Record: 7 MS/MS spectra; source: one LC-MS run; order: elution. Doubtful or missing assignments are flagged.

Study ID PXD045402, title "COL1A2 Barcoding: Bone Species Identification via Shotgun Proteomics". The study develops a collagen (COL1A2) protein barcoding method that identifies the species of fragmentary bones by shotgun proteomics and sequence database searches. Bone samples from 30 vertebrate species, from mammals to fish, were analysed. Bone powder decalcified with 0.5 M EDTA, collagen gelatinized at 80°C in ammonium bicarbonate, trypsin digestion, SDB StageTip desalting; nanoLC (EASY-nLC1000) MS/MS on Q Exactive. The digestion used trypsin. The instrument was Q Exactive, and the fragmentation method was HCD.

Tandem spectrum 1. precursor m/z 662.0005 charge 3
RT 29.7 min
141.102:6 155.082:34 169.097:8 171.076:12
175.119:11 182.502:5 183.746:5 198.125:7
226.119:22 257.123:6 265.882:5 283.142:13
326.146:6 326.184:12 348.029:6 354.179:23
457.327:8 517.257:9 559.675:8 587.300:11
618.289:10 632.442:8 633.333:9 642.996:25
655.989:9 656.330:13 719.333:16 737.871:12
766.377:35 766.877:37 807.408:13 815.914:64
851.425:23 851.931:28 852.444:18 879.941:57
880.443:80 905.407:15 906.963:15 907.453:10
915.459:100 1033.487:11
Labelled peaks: y1 +R 175.119, y6 618.289, y7 +T 719.333, y9 +GE 905.407, y10 +K 1033.487, y10 2+ 517.257, y14 2+ 737.871, y15 2+ +G 766.377, b2 +GP 155.082, b3 +A 226.119, b4 +G 283.142, b5 +A 354.179, b17-H2O 2+ 766.877, a3 198.125, a5 326.184
Best hit: GPAGAPGLRGDKGETGEAGER via the M+2 peak
Confidence: good
Lower-ranked matches: n/a

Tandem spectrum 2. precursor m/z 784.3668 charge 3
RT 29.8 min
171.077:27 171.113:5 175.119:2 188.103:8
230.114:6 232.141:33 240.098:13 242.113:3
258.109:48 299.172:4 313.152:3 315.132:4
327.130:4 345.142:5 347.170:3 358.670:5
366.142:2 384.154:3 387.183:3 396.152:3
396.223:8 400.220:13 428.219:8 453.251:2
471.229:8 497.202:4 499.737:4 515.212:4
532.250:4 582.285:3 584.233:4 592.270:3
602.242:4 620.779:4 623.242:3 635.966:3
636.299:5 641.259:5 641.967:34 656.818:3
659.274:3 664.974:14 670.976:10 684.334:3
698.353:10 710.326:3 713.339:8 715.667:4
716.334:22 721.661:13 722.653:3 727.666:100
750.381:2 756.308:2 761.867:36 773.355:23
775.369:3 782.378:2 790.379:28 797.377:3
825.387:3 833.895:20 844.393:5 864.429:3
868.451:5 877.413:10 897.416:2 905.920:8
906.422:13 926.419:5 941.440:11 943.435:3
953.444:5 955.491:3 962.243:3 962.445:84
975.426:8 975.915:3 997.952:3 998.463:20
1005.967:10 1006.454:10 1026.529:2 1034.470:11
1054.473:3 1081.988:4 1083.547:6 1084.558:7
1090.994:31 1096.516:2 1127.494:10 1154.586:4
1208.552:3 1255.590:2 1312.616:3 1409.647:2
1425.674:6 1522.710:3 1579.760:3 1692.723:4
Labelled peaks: y1 +R 175.119, y2 +G 232.141, y3 +D 347.170, y5 +GQ 532.250, y7 +PS 716.334, y7 2+ 358.670, y8 +G 773.355, y8 2+ 387.183, y9 +A 844.393, y10 +P 941.440, y10 2+ 471.229, y11 +G 998.463, y11 2+ 499.737, y12 +E 1127.494, y13 +K 1255.590, y14 +G 1312.616, y14 2+ 656.818, y15 +P(+15.99) 1425.674, y15 2+ 713.339, y16 +P 1522.710, y16 2+ 761.867, y17 +G 1579.760, y17 2+ 790.379, y18 2+ +S 833.895, y19 2+ +S 877.413, y20 2+ +G 905.920, y21 2+ +P(+15.99) 962.445, y22 2+ +S 1005.967, y23 2+ +G 1034.470, y24 2+ +P(+15.99) 1090.994, y24 3+ 727.666, b2 +GL 171.113, b5 +P(+15.99)GS 428.219, b11 926.419, y18-NH3 2+ 825.387, y20-NH3 2+ 897.416, y21-H2O 2+ 953.444, y24-H2O 2+ 1081.988, a5 400.220, P(+15.99)G internal 171.077, P(+15.99)GS-H2O internal 240.098, SGP internal 242.113, P(+15.99)GS internal 258.109, P(+15.99)GK internal 299.172, AGPS internal 313.152, GSP(+15.99)G internal 315.132, SP(+15.99)GS internal 345.142, PP(+15.99)GK internal 396.223, P(+15.99)GSP(+15.99)GS internal 515.212, y20 2+ iso1 906.422
Best hit: GLP(+15.99)GSP(+15.99)GSSGPP(+15.99)GKEGPAGPSGQDGR
Confidence: good
Lower-ranked matches: n/a

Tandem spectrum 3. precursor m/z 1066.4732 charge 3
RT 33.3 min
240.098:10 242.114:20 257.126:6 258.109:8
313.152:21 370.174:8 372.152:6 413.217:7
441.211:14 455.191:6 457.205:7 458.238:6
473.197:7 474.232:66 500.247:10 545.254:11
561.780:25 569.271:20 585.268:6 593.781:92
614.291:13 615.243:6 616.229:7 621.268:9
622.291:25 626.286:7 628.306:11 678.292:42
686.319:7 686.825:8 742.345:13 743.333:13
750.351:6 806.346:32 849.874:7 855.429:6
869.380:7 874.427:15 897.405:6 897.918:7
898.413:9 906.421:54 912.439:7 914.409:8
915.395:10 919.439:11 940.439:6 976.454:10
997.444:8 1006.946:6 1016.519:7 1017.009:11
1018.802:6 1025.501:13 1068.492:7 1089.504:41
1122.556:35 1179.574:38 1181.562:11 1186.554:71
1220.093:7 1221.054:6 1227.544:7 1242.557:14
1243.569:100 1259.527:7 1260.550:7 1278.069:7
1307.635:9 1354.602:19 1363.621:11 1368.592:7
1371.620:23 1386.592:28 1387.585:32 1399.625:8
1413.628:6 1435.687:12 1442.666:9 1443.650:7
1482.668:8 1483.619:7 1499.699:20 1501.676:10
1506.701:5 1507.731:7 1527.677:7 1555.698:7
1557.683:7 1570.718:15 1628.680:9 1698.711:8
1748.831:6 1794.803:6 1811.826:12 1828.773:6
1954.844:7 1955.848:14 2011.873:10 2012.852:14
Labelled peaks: y4 474.232, y5 +M(+15.99) 621.268, y6 +G 678.292, y7 +Q 806.346, y8 +L 919.439, y9 +G 976.454, y10 +P(+15.99) 1089.504, y10 2+ 545.254, y11 +P 1186.554, y11 2+ 593.781, y12 +G 1243.569, y12 2+ 622.291, y13 +Q 1371.620, y13 2+ 686.319, y15 2+ +GG 743.333, y35 2+ 1570.718, b3 +GSP(+15.99) 258.109, b6 +GSA 473.197, b24 1954.844, b25 +G 2011.873, y4-NH3 457.205, y6-CH4SO 614.291, y7-CH4SO 742.345, y8-CH4SO 855.429, y10-CH4SO 1025.501, y11-CH4SO 1122.556, y11-CH4SO 2+ 561.780, y11-NH3 2+ 585.268, y12-CH4SO 1179.574, y13-CH4SO 1307.635, y13-NH3 1354.602, b3-H2O 240.098, b6-H2O 455.191, b12-H2O 997.444, GAP(+15.99) internal 242.114, GAAG internal 257.126, AGAP(+15.99) internal 313.152, y13 2+ iso1 686.825, b24 iso1 1955.848
Best hit: GSP(+15.99)GSAGNDGAKGEAGAAGAP(+15.99)GGQGPP(+15.99)GLQGM(+15.99)P(+15.99)GER
Confidence: speculative
Lower-ranked matches: n/a

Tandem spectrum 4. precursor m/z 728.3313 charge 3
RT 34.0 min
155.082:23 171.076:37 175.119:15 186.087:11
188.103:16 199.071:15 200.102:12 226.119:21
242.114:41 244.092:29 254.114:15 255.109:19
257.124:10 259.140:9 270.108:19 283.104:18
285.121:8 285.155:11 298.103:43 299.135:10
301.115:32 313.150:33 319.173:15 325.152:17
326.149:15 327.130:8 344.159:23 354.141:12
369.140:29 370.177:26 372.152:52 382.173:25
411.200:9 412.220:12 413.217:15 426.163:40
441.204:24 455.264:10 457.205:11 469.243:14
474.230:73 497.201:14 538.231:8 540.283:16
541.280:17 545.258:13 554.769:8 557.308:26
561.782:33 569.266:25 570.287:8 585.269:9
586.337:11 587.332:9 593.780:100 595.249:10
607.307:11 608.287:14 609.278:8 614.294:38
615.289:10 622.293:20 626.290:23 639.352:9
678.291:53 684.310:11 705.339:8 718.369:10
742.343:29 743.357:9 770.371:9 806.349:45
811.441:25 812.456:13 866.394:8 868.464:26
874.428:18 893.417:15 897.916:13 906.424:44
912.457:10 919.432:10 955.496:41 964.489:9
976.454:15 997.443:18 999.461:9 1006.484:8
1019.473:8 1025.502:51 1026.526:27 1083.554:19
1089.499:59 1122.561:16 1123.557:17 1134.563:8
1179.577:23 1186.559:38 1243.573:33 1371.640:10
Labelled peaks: y1 +R 175.119, y4 +P(+15.99)GE 474.230, y6 +GM(+15.99) 678.291, y7 +Q 806.349, y8 +L 919.432, y9 +G 976.454, y10 +P(+15.99) 1089.499, y10 2+ 545.258, y11 +P 1186.559, y11 2+ 593.780, y12 +G 1243.573, y12 2+ 622.293, y13 +Q 1371.640, b6 457.205, b8 +GA 585.269, b13 997.443, y3-NH3 344.159, y6-CH4SO 614.294, y9-CH4SO 912.457, y10-CH4SO 1025.502, y11-CH4SO 1122.561, y11-CH4SO 2+ 561.782, y12-CH4SO 1179.577, AGA internal 200.102, GAP(+15.99) internal 242.114, GAAG internal 257.124, GAP(+15.99)G internal 299.135, AGAP(+15.99) internal 313.150, GPP(+15.99)G internal 325.152, P(+15.99)GLQ internal 412.220, P(+15.99)GLQG internal 469.243, y11-CH4SO iso1 1123.557
Best hit: GEAGAAGAP(+15.99)GGQGPP(+15.99)GLQGM(+15.99)P(+15.99)GER
Confidence: fair
Lower-ranked matches: n/a

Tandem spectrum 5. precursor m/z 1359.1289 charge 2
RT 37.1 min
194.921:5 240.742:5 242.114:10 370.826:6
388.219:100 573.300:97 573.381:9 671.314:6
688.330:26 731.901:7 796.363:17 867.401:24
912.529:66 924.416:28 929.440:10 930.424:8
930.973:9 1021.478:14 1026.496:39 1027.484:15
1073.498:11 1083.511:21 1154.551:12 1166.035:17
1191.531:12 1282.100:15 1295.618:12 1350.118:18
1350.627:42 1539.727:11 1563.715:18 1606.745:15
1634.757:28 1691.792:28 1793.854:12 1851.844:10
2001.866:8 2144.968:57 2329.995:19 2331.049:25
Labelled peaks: y4 388.219, y6 +GQ 573.300, y7 +D 688.330, y10 +P(+15.99)GA 929.440, y11 +P 1026.496, y12 +G 1083.511, y13 +A 1154.551, y20 1793.854, y28 2+ 1282.100, b8 796.363, b9 +A 867.401, b10 +G 924.416, b11 +P 1021.478, b13 +P(+15.99)G 1191.531, b17 1563.715, b18 +A 1634.757, b19 +G 1691.792, b24 2144.968, b15-H2O 2+ 671.314, prec-H2O 2+ 1350.118, prec-NH3 2+ 1350.627, QP(+15.99) internal 242.114
Best hit: GPP(+15.99)GERGEAGPP(+15.99)GPAGFAGPP(+15.99)GADGQP(+15.99)GAK
Confidence: tentative
Lower-ranked matches: n/a

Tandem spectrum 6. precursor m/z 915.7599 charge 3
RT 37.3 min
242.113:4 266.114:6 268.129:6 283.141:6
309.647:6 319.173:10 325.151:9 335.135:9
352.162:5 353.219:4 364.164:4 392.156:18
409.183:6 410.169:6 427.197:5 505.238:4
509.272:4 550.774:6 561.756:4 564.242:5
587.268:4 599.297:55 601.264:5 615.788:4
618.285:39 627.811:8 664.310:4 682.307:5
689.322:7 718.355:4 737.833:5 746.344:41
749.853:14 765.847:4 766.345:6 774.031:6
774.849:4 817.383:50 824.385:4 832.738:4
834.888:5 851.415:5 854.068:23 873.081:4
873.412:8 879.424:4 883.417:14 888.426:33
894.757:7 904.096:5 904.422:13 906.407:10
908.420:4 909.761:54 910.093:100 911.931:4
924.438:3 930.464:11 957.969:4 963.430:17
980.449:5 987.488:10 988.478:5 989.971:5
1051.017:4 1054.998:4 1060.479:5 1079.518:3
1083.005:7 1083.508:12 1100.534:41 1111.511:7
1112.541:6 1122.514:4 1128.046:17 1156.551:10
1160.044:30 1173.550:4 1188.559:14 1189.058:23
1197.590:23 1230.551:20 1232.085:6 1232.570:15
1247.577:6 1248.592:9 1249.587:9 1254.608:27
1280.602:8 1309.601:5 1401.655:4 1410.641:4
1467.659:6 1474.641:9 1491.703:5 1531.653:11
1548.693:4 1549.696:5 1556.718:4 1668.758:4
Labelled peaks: y3 +SGR 319.173, y5 +GE 505.238, y6 +P(+15.99) 618.285, y6 2+ 309.647, y7 +A 689.322, y8 +G 746.344, y9 +A 817.383, y10 +L 930.464, y11 +G 987.488, y12 +P(+15.99) 1100.534, y12 2+ 550.774, y13 +P 1197.590, y13 2+ 599.297, y14 +G 1254.608, y14 2+ 627.811, y15 +M(+15.99) 1401.655, y16 2+ +P 749.853, y18 +P(+15.99)G 1668.758, y18 2+ 834.888, y19 2+ +P 883.417, y20 2+ +G 911.931, y21 2+ +R 989.971, y23 2+ +GE 1083.005, y27 2+ 1232.085, y28 2+ +P 1280.602, y28 3+ 854.068, y29 3+ +G 873.081, b3 +QGP 283.141, b11 980.449, b14 +PP(+15.99)G 1247.577, b17 +PM(+15.99)G 1548.693, b17 2+ 774.849, b20 2+ +PP(+15.99)G 908.420, y6-NH3 601.264, y12-NH3 1083.508, y19-CH4SO 2+ 851.415, y28-CH4SO 2+ 1248.592, b3-NH3 266.114, b7-NH3 564.242, b10-NH3 906.407, b11-NH3 963.430, b12-NH3 1060.479, b13-NH3 2+ 587.268, b14-NH3 1230.551, b14-NH3 2+ 615.788, b15-NH3 2+ 664.310, b16-NH3 1474.641, b16-NH3 2+ 737.833, b17-NH3 1531.653, b17-H2O 2+ 765.847, b17-NH3 2+ 766.345, prec-H2O 3+ 909.761, prec-NH3 3+ 910.093, GPS internal 242.113, GPP(+15.99) internal 268.129, GPP(+15.99)G internal 325.151, PP(+15.99)GLAG internal 509.272, y29 3+ iso1 873.412, b17 iso1 1549.696
Best hit: QGPGGPSGERGPP(+15.99)GPM(+15.99)GPP(+15.99)GLAGAP(+15.99)GESGR
Confidence: tentative
Lower-ranked matches: QGPGGPSGERGPP(+15.99)GP(+15.99)MGPP(+15.99)GLAGAP(+15.99)GESGR (speculative)
These differ only in where the modification sits.

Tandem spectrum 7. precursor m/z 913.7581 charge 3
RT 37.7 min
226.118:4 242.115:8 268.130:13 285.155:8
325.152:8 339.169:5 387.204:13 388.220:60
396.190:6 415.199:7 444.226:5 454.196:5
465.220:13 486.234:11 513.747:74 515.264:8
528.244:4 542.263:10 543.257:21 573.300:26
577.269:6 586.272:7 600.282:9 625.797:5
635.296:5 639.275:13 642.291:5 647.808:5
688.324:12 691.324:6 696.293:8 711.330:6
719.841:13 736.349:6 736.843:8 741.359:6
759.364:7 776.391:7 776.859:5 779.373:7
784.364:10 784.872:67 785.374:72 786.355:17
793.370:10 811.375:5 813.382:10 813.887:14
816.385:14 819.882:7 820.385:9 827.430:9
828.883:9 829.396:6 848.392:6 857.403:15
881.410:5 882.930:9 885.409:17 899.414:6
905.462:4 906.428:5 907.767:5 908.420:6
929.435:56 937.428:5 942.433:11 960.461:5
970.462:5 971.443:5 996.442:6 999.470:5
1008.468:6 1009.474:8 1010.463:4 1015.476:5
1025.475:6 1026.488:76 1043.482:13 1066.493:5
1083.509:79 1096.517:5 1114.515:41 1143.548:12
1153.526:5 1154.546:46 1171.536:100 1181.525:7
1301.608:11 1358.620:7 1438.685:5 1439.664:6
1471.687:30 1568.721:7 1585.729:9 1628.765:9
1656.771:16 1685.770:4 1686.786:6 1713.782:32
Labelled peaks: y4 388.220, y6 +GQ 573.300, y7 +D 688.324, y8 +A 759.364, y9 +G 816.385, y10 +P(+15.99) 929.435, y10 2+ 465.220, y11 +P 1026.488, y11 2+ 513.747, y12 +G 1083.509, y12 2+ 542.263, y13 +A 1154.546, y14 +F 1301.608, y15 +G 1358.620, b9 899.414, b15 2+ 691.324, b16 2+ +G 719.841, b17 +F 1585.729, b17 2+ 793.370, b18 +A 1656.771, b18 2+ 828.883, b19 +G 1713.782, b19 2+ 857.403, y8-H2O 741.359, y11-H2O 1008.468, y12-NH3 1066.493, b9-H2O 881.410, b11-H2O 1009.474, b11-NH3 1010.463, b16-NH3 2+ 711.330, b17-NH3 1568.721, b17-H2O 2+ 784.364, b18-H2O 2+ 819.882, b18-NH3 2+ 820.385, b19-H2O 2+ 848.392, a18 1628.765, prec-H2O 3+ 907.767, AGP internal 226.118, QP(+15.99) internal 242.115, GPP(+15.99) internal 268.130, GPP(+15.99)G internal 325.152, AGPP(+15.99) internal 339.169, PP(+15.99)GAD internal 454.196
Best hit: VSAGERGEP(+15.99)GAP(+15.99)GP(+15.99)AGFAGPP(+15.99)GADGQP(+15.99)GAK
Confidence: speculative
Lower-ranked matches: n/a